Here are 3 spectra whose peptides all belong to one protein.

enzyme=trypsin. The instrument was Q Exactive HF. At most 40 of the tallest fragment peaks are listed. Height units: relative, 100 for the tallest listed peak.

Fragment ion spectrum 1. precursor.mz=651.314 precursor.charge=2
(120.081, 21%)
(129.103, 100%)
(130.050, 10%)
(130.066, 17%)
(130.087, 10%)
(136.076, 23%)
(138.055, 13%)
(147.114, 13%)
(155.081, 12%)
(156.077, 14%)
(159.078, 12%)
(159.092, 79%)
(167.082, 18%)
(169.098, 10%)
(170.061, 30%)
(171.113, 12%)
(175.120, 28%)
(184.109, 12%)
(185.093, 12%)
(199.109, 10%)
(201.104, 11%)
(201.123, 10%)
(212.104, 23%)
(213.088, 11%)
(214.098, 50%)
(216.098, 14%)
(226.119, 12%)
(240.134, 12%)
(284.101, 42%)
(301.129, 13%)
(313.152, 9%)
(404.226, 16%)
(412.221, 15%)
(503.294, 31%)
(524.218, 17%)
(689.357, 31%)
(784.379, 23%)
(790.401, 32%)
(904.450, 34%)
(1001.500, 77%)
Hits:
1. WNPNTGEVTQR - confident
Assignments: 159.09 [imm. W], 1001.50 [y_9], 284.10 [b_2-NH3], 904.45 [y_8], 790.40 [y_7], 689.36 [y_6], 503.29 [y_4], 175.12 [y_1], 212.10 [int(NP)], 404.23 [y_3], 216.10 [int(NT)], 301.13 [b_2], 159.08 [int(TG)], 184.11 [int(NP-CO)], 201.12 [int(VT)], 313.15 [int(PNT)]

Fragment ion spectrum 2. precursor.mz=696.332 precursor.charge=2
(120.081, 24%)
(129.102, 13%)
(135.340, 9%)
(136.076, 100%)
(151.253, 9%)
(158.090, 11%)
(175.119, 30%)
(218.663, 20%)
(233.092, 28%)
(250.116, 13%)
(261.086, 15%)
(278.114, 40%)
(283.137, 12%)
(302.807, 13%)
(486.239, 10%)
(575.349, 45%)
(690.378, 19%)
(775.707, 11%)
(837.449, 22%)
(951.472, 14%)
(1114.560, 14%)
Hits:
1. YNYNFDSSIIR - confident
Assignments: 136.08 [imm. Y], 575.35 [y_5], 278.11 [b_2], 175.12 [y_1], 120.08 [imm. F], 837.45 [y_7], 690.38 [y_6], 261.09 [b_2-NH3], 1114.56 [y_9], 250.12 [a_2], 158.09 [y_1-NH3]

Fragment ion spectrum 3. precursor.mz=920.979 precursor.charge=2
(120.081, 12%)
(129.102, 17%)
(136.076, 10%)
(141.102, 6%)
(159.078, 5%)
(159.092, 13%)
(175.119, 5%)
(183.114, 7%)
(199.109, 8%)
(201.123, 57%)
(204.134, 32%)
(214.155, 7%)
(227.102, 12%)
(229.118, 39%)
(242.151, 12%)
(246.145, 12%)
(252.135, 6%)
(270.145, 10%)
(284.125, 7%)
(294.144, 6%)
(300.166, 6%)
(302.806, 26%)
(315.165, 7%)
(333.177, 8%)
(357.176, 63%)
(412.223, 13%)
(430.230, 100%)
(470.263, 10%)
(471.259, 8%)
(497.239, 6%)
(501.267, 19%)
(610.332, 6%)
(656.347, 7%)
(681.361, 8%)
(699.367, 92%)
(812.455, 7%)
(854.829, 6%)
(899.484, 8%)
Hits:
1. DLQIWSAQSIPTAPEGK - confident
Assignments: 430.23 [y_4], 699.37 [y_7], 357.18 [b_3], 201.12 [a_2], 229.12 [b_2], 204.13 [y_2], 501.27 [y_5], 129.10 [y_1-H2O], 159.09 [imm. W], 412.22 [y_4-H2O], 242.15 [int(LQ)], 227.10 [int(PE)], 470.26 [b_4], 270.15 [int(PTA)], 199.11 [int(PT)], 333.18 [y_3], 681.36 [y_7-H2O], 899.48 [y_9], 284.13 [int(PEG)], 656.35 [b_5], 315.17 [y_3-H2O], 214.16 [int(LQ-CO)], 812.46 [y_8], 252.14 [int(PTA-H2O)], 159.08 [int(SA)]

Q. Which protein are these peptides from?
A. Galactose oxidase (ALT_3262, A0AAN4PGI6, Aspergillus lentulus).

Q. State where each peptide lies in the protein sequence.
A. YNYNFDSSIIR (18-28), DLQIWSAQSIPTAPEGK (192-208), WNPNTGEVTQR (262-272).

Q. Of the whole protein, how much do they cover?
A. The coverage comes to 39 of 690 residues, or 6%.